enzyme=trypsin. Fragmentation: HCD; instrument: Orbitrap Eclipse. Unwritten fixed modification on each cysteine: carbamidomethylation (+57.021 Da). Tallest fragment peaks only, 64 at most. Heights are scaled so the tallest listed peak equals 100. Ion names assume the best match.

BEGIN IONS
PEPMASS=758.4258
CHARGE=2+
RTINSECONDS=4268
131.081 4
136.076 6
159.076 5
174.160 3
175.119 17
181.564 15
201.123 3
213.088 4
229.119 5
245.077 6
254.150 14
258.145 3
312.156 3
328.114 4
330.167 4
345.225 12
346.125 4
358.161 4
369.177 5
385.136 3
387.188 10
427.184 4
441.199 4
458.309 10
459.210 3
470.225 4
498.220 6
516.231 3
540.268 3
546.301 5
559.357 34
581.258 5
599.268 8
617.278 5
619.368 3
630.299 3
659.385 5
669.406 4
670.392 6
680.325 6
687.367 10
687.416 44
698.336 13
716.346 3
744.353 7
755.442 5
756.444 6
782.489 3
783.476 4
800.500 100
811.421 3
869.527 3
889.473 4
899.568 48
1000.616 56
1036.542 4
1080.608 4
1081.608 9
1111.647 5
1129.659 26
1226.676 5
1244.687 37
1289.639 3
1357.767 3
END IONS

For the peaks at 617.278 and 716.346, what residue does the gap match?
That is a gap of 99.068, so it matches valine (V) (residue mass 99.068).

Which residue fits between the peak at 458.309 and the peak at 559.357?
Delta = 101.048; match: threonine (T) (residue mass 101.048).

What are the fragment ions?
175.12 → y1 +R
345.23 → y2 +K[Acetyl]
458.31 → y3 +L
559.36 → y4 +T
687.42 → y5 +Q
800.50 → y6 +L
899.57 → y7 +V
1000.62 → y8 +T
1129.66 → y9 +E
1244.69 → y10 +D
1357.77 → y11 +L
159.08 → b2 +GT
387.19 → b4 +LD
516.23 → b5 +E
617.28 → b6 +T
716.35 → b7 +V
669.41 → y5-H2O
670.39 → y5-NH3
782.49 → y6-H2O
783.48 → y6-NH3
1111.65 → y9-H2O
1226.68 → y10-H2O
254.15 → b3-H2O
369.18 → b4-H2O
498.22 → b5-H2O
599.27 → b6-H2O
698.34 → b7-H2O
811.42 → b8-H2O
131.08 → a2
201.12 → internal TV
229.12 → internal LD
245.08 → internal DE
312.16 → internal TLD-H2O
328.11 → internal DET-H2O
330.17 → internal TLD
346.13 → internal DET
358.16 → internal LDE
459.21 → internal TLDE

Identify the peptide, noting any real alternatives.
GTLDETVLQTLK[Acetyl]R (confidence 99%)